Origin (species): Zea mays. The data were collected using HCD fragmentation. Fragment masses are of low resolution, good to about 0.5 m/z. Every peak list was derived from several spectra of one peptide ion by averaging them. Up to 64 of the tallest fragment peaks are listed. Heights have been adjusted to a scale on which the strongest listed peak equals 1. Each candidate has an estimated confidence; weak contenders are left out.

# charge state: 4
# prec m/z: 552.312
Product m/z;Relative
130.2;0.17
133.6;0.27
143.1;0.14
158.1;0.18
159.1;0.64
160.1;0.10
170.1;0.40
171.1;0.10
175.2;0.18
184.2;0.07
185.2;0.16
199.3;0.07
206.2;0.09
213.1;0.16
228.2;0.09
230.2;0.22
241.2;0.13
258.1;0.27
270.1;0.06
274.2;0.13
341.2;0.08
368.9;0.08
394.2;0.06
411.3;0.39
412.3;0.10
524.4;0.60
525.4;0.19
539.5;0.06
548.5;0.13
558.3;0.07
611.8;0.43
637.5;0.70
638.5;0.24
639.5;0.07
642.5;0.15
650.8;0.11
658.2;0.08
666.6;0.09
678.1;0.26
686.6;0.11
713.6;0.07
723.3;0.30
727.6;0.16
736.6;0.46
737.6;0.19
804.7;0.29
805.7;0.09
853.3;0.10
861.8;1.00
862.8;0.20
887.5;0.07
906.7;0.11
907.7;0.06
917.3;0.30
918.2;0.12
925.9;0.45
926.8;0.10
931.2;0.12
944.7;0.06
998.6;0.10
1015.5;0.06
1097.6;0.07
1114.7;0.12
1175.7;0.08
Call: WAVQNYLRPGDAVVLLHVR 0.99
Bonds covered: 15 of 18
Assigned peaks:
175.2	y1 +R
274.2	y2 +V
411.3	y3 +H
206.2	y3++
524.4	y4 +L
637.5	y5 +L
736.6	y6 +V
368.9	y6++
906.7	y8 +AV
1175.7	y11 +PGD
666.6	y12++ +R
723.3	y13++ +L
804.7	y14++ +Y
861.8	y15++ +N
925.9	y16++ +Q
258.1	b2 +WA
686.6	b12++
158.1	y1-NH3
394.2	y3-NH3
230.2	a2
650.8	b11++ or y17+++
159.1	imm(W)
412.3	y3 13C
525.4	y4 13C
638.5	y5 13C
737.6	y6 13C
907.7	y8 13C